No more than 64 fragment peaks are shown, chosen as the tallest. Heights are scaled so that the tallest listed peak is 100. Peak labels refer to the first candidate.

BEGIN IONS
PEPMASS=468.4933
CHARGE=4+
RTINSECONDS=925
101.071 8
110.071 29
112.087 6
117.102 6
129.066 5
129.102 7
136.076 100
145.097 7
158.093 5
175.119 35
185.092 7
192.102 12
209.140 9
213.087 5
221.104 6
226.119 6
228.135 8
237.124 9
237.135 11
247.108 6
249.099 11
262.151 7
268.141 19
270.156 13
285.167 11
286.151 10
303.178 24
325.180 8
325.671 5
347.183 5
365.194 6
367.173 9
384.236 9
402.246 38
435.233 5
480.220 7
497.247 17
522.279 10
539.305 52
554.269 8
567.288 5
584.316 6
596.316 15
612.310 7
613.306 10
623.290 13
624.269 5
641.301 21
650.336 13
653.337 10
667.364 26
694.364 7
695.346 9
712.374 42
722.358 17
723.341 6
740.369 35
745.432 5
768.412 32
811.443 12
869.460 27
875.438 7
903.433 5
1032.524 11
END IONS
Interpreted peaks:
175.119 y1 +R
303.178 y2 +Q
402.246 y3 +V
539.305 y4 +H
270.156 y4(2+)
667.364 y5 +Q
768.412 y6 +T
869.460 y7 +T
435.233 y7(2+)
1032.524 y8 +Y
228.135 b2 +VQ
384.236 b3 +R
596.316 b5 +PD
653.337 b6 +G
740.369 b7 +S
158.093 y1-NH3
285.167 y2-H2O
286.151 y2-NH3
522.279 y4-NH3
650.336 y5-NH3
325.671 y5-NH3(2+)
722.358 b7-H2O
723.341 b7-NH3
712.374 a7
185.092 int(PD-CO)
209.140 int(HV-CO)
213.087 int(PD)
237.135 int(HV)
365.194 int(QHV)
367.173 int(TQH)
497.247 int(QRPD)
101.071 immonium Q
110.071 immonium H
112.087 immonium R-NH3
136.076 immonium Y
Best match: VQRPDGSVYTTQHVQR (99%)
Molecular formula: C79H127N27O26
Calculated mass: 1869.9446 Da
Precursor error: -0.2 ppm
Explained intensity: 73%
Bonds covered: 13 of 15
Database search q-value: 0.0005
From protein: Calponin-homology (CH) domain-containing protein (O3P69_019218, A0AAW0SWZ8)
Protein positions: 866-881
Species: Scylla paramamosain

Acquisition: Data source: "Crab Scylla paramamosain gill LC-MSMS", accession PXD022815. Source organism: Scylla paramamosain. Proteolytic enzyme: trypsin. Acquisition: HCD on Orbitrap Fusion Lumos.